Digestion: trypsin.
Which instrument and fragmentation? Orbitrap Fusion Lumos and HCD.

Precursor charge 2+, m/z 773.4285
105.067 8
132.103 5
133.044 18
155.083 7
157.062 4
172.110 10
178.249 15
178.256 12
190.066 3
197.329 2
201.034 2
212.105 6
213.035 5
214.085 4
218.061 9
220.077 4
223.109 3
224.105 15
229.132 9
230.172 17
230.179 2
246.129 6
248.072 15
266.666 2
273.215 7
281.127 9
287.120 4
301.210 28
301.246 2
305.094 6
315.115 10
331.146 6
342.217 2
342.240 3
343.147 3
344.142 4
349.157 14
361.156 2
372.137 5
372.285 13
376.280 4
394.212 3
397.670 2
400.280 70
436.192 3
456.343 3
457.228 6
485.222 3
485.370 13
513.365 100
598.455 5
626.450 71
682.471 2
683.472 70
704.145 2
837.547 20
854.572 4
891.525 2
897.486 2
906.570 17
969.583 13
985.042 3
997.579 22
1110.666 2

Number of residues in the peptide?
13 amino acid residues.

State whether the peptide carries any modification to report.
Yes. To report: a TMT 6/10/11-plex tag on the N-terminus, carbamidomethylation on C8 and carbamidomethylation on C11.

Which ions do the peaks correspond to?
132.103 y1 +L, 349.157 y3 +C[+57.0215]G, 436.192 y4 +S, 301.210 b1 +[+229.1629]-A, 400.280 b2 +V, 513.365 b3 +I, 626.450 b4 +I, 683.472 b5 +G, 837.547 b7 +PG, 997.579 b8 +C[+57.0215], 1110.666 b9 +I, 331.146 y3-H2O, 273.215 a1, 372.285 a2, 485.370 a3, 598.455 a4, 969.583 a8, 155.083 int. GP, 190.066 int. GC[+57.0215]-CO, 212.105 int. GPG, 218.061 int. GC[+57.0215], 220.077 int. SC[+57.0215]-CO, 248.072 int. SC[+57.0215], 305.094 int. SC[+57.0215]G, 315.115 int. PGC[+57.0215], 343.147 int. C[+57.0215]IS-H2O, 361.156 int. C[+57.0215]IS, 372.137 int. GPGC[+57.0215], 133.044 immonium C(cam), 230.172 intact tag

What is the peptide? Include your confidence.
[+229.1629]-AVIIGPGC[+57.0215]ISC[+57.0215]GL
Probability correct: 99%

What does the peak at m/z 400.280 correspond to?
m/z 400.280: b2, the first 2 residues (AV), charge 1+.

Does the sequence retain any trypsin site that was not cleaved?
No missed sites.

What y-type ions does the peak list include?
y1, y3 and y4.

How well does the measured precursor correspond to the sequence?
We calculate m/z 773.4202, so the error is +10.8 ppm.